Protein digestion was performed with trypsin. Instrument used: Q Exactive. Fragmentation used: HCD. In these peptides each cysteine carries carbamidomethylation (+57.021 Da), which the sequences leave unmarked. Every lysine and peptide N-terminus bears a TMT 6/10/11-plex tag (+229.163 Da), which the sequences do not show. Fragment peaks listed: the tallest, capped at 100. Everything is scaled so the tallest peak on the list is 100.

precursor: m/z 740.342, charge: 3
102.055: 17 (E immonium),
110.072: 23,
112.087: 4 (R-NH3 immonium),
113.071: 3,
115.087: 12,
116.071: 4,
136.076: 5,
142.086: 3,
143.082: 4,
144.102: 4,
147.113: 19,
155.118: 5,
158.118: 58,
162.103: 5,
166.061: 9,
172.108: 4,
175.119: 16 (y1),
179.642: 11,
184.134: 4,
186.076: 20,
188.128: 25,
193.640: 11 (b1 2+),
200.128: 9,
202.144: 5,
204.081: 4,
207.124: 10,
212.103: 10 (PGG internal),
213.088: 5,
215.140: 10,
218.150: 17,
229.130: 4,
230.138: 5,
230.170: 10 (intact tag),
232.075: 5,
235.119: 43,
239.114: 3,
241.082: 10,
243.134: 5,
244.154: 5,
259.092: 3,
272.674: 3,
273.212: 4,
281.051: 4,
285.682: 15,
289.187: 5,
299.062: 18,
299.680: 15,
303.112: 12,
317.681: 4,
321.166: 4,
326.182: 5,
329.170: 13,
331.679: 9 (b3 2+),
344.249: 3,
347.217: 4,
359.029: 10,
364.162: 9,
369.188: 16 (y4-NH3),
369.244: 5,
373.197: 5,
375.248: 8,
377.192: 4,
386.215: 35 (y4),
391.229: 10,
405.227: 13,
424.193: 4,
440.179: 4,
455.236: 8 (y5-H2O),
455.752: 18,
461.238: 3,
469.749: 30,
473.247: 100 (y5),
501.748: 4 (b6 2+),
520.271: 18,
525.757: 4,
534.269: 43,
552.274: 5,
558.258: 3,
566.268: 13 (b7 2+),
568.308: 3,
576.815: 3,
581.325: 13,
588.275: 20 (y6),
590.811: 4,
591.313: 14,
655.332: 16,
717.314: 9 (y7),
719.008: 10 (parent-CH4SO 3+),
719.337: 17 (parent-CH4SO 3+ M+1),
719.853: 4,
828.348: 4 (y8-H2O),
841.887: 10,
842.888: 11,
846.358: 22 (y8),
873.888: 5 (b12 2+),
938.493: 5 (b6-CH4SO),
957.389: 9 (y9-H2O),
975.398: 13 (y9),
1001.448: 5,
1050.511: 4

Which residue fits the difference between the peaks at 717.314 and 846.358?
The spacing comes out at 129.044. That corresponds to glutamate (E), residue mass 129.043.

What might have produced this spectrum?
RM(+15.99)EPNEELEEEDSPGGR (99%)

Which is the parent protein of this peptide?
UPF0696 protein C11orf68 homolog (Bles03, Q8VD62), residues 47 to 63.

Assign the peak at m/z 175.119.
m/z 175.119 is assigned as y1, that is, the last residue (R), charge 1+.

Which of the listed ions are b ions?
b1, b3, b6, b7 and b12.